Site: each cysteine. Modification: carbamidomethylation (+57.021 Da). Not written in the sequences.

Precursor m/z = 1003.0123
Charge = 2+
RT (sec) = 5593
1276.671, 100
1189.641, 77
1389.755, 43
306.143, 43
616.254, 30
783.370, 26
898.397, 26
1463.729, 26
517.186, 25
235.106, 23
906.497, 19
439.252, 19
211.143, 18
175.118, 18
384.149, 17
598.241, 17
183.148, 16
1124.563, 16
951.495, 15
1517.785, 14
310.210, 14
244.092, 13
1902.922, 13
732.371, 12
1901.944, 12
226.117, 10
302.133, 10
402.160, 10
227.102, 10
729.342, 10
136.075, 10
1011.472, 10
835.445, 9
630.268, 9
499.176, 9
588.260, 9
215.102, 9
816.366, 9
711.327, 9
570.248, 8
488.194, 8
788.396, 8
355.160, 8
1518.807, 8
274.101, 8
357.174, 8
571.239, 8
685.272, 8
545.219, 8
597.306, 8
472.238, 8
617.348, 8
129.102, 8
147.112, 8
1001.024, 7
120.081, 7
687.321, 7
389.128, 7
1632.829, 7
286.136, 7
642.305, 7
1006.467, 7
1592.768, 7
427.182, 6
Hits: {"VDSADGAISPSVAAFDELLK": 0.99}
Modifications: none | Share of listed intensity explained: 46% | Bonds covered: 12 of 19 | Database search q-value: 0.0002 | Protein: C-CAP/cofactor C-like domain-containing protein (AXG93_613s1030, A0A176VNS2) | Protein positions: 54-73 | Measured neutral mass: 2004.010 Da | Order not fixed by the main ion series: V1-D2, P10-V12, A14-F15, D16-L19
Fragment ions: y12 (1276.671); y11 (1189.641); y13 (1389.755); b7 (616.254); y8 (906.497); b7-H2O (598.241); internal ADG (244.092); b3 (302.133); b8 (729.342); y7 (835.445); a7 (588.260); b2 (215.102); b9 (816.366); b8-H2O (711.327); b5 (488.194); b4-H2O (355.160); internal DSA (274.101); internal DGAI (357.174); b6 (545.219); y5 (617.348); y1-H2O (129.102); y1 (147.112); imm. F (120.081); internal DSAD (389.128); y16 (1632.829)
Likely co-fragmented peptide: YAAISQDSGLVPIVEPEILLDGEHGIDR, 3+, precursor 1002.85. Ions: y1 (175.118); b2 (235.106); b3 (306.143); y5 (597.306); y7 (783.370); y8 (898.397); y10 (1124.563)

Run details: The sample was taken from Marchantia polymorpha. Protease used: trypsin. Instrument: Q Exactive Plus (fragmentation by HCD).